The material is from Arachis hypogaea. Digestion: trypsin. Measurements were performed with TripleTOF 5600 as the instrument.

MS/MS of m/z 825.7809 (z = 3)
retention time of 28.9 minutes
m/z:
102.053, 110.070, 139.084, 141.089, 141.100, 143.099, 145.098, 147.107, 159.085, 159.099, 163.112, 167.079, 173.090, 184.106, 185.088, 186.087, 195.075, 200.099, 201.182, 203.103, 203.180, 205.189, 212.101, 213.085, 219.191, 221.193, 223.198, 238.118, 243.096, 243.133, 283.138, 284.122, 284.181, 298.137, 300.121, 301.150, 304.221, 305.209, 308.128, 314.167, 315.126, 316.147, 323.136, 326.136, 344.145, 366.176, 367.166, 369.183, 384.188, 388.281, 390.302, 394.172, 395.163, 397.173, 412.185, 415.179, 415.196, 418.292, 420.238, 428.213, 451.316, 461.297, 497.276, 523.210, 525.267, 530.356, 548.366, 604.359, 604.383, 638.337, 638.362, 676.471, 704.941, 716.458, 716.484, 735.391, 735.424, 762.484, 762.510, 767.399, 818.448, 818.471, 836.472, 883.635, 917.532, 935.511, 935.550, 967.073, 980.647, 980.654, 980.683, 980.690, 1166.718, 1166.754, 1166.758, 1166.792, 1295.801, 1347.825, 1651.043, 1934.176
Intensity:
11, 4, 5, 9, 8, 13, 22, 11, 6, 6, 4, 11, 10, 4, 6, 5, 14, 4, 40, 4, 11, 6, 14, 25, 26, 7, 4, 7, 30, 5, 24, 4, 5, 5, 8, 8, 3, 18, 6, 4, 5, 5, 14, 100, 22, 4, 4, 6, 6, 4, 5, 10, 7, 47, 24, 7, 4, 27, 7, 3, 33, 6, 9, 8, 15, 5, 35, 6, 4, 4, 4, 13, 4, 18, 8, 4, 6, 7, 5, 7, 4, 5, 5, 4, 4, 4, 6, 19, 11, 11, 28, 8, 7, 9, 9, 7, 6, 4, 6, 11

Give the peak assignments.
243.096,b2
283.138,internal PNA
301.150,internal TAQ
316.147,a3
326.136,b3-H2O
344.145,b3
397.173,b4-H2O
412.185,internal PNAE
415.179,b4
428.213,internal NAEL
451.316,y1
525.267,internal PNAEL
704.941,y6++
883.635,y2
967.073,y11++
980.683,y3
1166.754,y4
1295.801,y5

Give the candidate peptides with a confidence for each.
(ac)-AETAQPNAELLEWPK(itraq8)K(itraq8) - near certain